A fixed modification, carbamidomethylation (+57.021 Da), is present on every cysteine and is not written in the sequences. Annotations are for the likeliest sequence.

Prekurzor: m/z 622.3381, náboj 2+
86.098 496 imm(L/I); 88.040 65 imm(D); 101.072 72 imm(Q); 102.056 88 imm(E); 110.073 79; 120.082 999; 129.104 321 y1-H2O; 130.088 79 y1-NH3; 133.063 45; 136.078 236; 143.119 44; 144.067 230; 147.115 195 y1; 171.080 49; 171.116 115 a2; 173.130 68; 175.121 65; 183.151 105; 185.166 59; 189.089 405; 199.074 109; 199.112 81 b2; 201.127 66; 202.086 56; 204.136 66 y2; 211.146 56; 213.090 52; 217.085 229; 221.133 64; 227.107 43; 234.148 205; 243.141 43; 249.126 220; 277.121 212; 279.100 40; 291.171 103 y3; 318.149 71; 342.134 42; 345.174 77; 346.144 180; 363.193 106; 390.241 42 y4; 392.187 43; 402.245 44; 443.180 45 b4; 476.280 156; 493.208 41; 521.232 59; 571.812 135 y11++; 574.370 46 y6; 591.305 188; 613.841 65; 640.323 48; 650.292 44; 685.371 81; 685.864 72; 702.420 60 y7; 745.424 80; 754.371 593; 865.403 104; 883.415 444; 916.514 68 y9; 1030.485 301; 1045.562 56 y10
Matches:
#1 TPEDVQALVSGK (confidence 99%)
Mods: none | Formula: C53H90N14O20 | Calculated monoisotopic mass: 1242.6456 Da | Precursor error: +12.9 ppm | Matched intensity: 24% | Bond coverage: 10 of 11 | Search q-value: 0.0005 | Organism: Homo sapiens | Residues whose order the peaks leave open: A7-L8

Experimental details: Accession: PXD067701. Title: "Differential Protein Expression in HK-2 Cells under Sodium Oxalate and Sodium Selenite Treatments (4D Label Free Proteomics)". The sample originates from Homo sapiens. Sample conditions: strain: HK-2; material: cells; treatment: sodium oxalate. Enzyme used for proteolysis: trypsin. Instrument used: Q Exactive. Fragmentation used: HCD.